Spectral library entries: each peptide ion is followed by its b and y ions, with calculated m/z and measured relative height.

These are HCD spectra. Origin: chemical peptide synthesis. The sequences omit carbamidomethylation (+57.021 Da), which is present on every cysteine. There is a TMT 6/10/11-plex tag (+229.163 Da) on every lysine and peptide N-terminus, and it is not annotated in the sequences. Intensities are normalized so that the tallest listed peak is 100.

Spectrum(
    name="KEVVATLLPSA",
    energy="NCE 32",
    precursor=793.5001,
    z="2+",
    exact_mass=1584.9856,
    MZ=np.array([177.087,274.140,387.224,493.326,543.850,587.428,600.392,656.934,716.471,815.539,914.608,985.645,1086.692,1199.776,1312.860]),
    RelativeIntensity=np.array([4,55,6,14,86,2,100,37,2,3,5,4,8,11,11]),
    ion=["y2","y3","y4","b5++","b6++","b1","b7++","b8++","b2","b3","b4","b5","b6","b7","b8"]
)

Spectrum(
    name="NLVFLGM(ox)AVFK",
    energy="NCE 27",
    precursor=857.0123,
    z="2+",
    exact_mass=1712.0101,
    MZ=np.array([344.213,376.276,457.297,523.344,556.366,579.333,622.413,693.450,703.434,816.518,840.485,873.540,897.507,1010.591,1020.575,1091.612,1157.659,1190.681,1256.727,1337.749,1369.812]),
    RelativeIntensity=np.array([30,41,57,50,100,2,15,17,49,79,8,15,42,18,6,5,28,10,12,8,4]),
    ion=["b1","y1","b2","y2","b3","y8++","y3","y4","b4","b5","y5","b6","y6","y7","b7","b8","y8","b9","y9","b10","y10"]
)

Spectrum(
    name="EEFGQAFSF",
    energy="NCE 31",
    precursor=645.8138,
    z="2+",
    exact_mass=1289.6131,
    MZ=np.array([166.086,253.118,359.213,488.255,635.324,692.345,820.404,891.441,1038.509,1125.541]),
    RelativeIntensity=np.array([17,27,3,11,17,19,65,100,27,3]),
    ion=["y1","y2","b1","b2","b3","b4","b5","b6","b7","b8"]
)

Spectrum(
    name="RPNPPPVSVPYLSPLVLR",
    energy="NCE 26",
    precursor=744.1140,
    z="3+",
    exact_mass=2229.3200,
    MZ=np.array([529.324,537.817,578.858,587.351,684.440,797.524,817.467,1057.641,1173.694]),
    RelativeIntensity=np.array([57,29,14,100,14,14,14,71,29]),
    ion=["y9++","b8++","y10++","b9++","y6","y7","b13++","y9","b9"]
)

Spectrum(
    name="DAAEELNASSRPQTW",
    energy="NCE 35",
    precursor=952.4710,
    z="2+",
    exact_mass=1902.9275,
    MZ=np.array([205.097,306.145,345.197,416.234,487.271,531.256,616.314,687.357,735.873,745.357,774.389,799.902,850.426,858.441,861.421,932.458,972.484,1043.521,1046.501,1130.553,1159.585,1217.585,1288.628,1373.686,1417.671,1488.708,1559.745]),
    RelativeIntensity=np.array([6,10,100,40,38,30,47,53,3,62,8,11,15,30,13,21,26,18,20,8,22,5,17,6,13,11,24]),
    ion=["y1","y2","b1","b2","b3","y4","b4","y5","b12++","b5","y6","b13++","b14++","b6","y7","y8","b7","b8","y9","b9","y10","b10","y11","b11","y12","y13","y14"]
)